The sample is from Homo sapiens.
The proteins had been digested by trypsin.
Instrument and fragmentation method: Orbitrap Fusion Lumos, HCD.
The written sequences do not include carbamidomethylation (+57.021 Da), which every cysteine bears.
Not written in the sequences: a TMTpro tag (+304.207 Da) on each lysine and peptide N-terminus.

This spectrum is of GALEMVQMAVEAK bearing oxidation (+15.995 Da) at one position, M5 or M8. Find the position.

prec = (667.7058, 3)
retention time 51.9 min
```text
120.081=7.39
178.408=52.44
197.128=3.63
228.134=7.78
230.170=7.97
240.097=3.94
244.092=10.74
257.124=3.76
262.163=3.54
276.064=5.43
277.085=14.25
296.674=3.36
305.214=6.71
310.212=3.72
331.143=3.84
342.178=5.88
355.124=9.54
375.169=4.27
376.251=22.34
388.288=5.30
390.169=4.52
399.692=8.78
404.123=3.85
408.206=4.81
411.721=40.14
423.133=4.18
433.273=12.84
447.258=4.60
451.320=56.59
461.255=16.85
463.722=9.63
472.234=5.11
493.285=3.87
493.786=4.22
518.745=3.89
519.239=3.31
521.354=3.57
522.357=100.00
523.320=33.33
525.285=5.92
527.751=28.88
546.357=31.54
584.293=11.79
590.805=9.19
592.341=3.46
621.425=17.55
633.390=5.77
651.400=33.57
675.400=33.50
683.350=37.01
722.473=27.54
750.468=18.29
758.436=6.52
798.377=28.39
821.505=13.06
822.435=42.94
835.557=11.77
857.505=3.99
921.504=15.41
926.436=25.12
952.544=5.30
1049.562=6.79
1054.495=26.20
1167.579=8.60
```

The site turns out to be M5: GALEM(ox)VQMAVEAK. Judged by b5 at 822.435, b6 at 921.504 and b7 at 1049.562, the fit is to M5 and not to M8.

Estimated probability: 98%
Fragment annotation: tag ion at 305.214, int QMA at 331.143, int M(ox)VQ at 375.169, int LEM(ox) at 390.169, b2 at 433.273, y1 at 451.320, y2 at 522.357, b3 at 546.357, y3-H2O at 633.390, y3 at 651.400, b4 at 675.400, y4 at 750.468, b5-CH4SO at 758.436, y5 at 821.505, b5 at 822.435, b6-CH4SO at 857.505, b6 at 921.504, y6 at 952.544, b7 at 1049.562